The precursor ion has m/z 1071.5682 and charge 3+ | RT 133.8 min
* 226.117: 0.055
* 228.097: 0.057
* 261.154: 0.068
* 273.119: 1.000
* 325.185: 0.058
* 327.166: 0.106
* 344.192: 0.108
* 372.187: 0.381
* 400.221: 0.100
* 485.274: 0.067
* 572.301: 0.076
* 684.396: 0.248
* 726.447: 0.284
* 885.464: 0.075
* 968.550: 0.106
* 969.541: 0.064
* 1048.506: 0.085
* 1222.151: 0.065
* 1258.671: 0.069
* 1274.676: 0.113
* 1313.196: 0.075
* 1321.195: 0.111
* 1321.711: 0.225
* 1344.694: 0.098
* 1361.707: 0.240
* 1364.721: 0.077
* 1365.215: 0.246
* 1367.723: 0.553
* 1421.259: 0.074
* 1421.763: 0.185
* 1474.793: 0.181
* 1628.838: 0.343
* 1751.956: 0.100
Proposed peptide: SNAVLSPTPQVTEHGTIIPSNLASNPLNVNK
Estimated confidence: 90%
Modifications: none | Theoretical neutral mass: 3211.6837 Da | Error: -0.3 ppm | Bonds covered: 10 of 30 | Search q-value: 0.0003 | Measured neutral mass: 3211.683 Da | Residues whose order the peaks leave open: S1-A3, P7-T8, P9-H14, G15-I18, P19-A23, S24-N25, P26-V29, N30-K31
Labelled peaks: 226.12 is internal PQ | 261.15 is y2 | 273.12 is b3 | 325.19 is internal PQV | 327.17 is internal TPQ | 344.19 is a4 | 372.19 is b4 | 485.27 is b5 | 572.30 is b6 | 684.40 is y6 | 885.46 is y8 | 1222.15 is y23^2+ | 1321.20 is y25^2+ | 1361.71 is b27-NH3^2+ | 1364.72 is y26^2+ | 1367.72 is y13 | 1421.26 is y27^2+ | 1421.76 is y27^2+ 13C | 1751.96 is y17

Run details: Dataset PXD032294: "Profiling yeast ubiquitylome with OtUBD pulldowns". The analysed material came from Saccharomyces cerevisiae. Digested with trypsin. Instrument used: Q Exactive.